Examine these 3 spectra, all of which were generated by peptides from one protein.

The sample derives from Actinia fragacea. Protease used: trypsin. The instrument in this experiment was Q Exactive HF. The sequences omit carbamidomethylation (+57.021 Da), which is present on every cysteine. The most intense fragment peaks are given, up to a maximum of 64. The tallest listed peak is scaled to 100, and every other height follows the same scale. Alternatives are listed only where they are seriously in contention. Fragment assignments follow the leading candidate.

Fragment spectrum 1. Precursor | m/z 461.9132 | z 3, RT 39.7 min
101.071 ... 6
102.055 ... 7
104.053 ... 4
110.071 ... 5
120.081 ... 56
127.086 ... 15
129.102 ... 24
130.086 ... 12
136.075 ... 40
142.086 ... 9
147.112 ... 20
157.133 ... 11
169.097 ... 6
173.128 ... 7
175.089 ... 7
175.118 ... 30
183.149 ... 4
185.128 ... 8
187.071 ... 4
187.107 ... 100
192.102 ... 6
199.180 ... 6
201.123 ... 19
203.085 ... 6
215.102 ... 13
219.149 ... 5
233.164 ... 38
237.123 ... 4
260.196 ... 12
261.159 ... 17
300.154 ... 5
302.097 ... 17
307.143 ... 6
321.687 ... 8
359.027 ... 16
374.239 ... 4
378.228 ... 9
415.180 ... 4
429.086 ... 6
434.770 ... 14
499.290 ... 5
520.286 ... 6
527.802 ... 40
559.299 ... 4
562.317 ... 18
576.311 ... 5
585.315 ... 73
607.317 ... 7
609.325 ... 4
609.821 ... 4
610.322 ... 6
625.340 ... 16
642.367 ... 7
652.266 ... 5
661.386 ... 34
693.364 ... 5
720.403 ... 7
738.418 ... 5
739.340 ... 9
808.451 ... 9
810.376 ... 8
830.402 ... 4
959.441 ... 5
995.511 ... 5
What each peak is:
| m/z | ion |
|---|---|
| 175.12 | y1 |
| 642.37 | y5 |
| 321.69 | y5^2 |
| 378.23 | y6^2 |
| 434.77 | y7^2 |
| 499.29 | y8^2 |
| 527.80 | y9^2 |
| 585.32 | y10^2 |
| 215.10 | b2 |
| 625.34 | y5-17 |
| 738.42 | y6-17 |
| 576.31 | y10-18^2 |
| 187.11 | a2 |
| 300.15 | int GEI |
| 302.10 | int DGE |
| 415.18 | int DGEI |
| 102.06 | immonium E |
Best match: DVDGEILPVRDR, near certain, 99%

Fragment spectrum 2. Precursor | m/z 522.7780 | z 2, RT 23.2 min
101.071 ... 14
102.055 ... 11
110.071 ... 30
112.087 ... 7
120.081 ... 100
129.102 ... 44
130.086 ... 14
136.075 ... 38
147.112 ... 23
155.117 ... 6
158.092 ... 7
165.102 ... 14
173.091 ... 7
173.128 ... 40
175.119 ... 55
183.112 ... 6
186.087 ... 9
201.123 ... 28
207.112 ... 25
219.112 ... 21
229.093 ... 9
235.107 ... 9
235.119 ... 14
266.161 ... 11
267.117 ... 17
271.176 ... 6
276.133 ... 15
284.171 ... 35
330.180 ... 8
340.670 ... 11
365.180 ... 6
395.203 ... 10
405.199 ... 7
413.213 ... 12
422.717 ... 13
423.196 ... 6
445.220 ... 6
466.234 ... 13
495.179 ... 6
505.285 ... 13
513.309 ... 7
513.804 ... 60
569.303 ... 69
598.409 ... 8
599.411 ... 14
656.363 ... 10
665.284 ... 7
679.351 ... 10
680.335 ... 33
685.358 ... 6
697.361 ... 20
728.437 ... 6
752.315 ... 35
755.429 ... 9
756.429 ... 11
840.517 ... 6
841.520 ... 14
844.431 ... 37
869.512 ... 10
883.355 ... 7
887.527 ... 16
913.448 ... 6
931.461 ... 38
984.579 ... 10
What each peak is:
| m/z | ion |
|---|---|
| 147.11 | y1 |
| 284.17 | y2 |
| 413.21 | y3 |
| 569.30 | y5 |
| 697.36 | y6 |
| 844.43 | y7 |
| 422.72 | y7^2 |
| 931.46 | y8 |
| 466.23 | y8^2 |
| 201.12 | b2 |
| 129.10 | y1-18 |
| 130.09 | y1-17 |
| 266.16 | y2-18 |
| 395.20 | y3-18 |
| 679.35 | y6-18 |
| 680.34 | y6-17 |
| 340.67 | y6-17^2 |
| 913.45 | y8-18 |
| 183.11 | b2-18 |
| 330.18 | b3-18 |
| 173.13 | a2 |
| 158.09 | int QG-28 |
| 186.09 | int QG |
| 207.11 | int SF-28 |
| 235.11 | int SF |
| 276.13 | int FQ |
| 423.20 | int GVEH |
| 101.07 | immonium Q |
| 102.06 | immonium E |
| 110.07 | immonium H |
| 120.08 | immonium F |
Best match: LSFQGVEHK, near certain, 99%

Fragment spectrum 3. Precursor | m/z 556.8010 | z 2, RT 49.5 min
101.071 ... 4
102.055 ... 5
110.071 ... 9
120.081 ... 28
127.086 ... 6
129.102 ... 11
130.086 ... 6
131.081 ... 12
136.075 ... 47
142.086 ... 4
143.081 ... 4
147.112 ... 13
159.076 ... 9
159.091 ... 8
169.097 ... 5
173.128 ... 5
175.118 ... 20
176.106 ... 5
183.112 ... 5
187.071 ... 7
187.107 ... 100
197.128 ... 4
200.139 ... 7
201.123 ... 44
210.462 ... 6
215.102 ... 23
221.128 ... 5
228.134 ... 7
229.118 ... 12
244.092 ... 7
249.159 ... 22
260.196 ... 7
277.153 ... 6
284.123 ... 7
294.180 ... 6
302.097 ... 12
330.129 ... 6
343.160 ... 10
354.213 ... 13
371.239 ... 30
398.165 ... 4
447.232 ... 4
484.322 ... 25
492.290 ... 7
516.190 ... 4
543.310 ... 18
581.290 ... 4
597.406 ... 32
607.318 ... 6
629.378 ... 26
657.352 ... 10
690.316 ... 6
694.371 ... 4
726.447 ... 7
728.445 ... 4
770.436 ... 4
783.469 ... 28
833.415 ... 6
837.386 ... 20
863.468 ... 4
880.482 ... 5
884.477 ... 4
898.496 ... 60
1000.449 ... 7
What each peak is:
| m/z | ion |
|---|---|
| 175.12 | y1 |
| 371.24 | y3 |
| 484.32 | y4 |
| 597.41 | y5 |
| 726.45 | y6 |
| 783.47 | y7 |
| 898.50 | y8 |
| 215.10 | b2 |
| 330.13 | b3 |
| 516.19 | b5 |
| 354.21 | y3-17 |
| 880.48 | y8-18 |
| 187.11 | a2 |
| 159.08 | int GE-28 |
| 187.07 | int GE |
| 197.13 | int PV |
| 302.10 | int DGE |
| 102.06 | immonium E |
Best match: DVDGEILPVR, near certain, 99%

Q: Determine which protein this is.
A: Myoferlin-like isoform X1 (LOC116291256, A0A6P8HCV5, Actinia tenebrosa).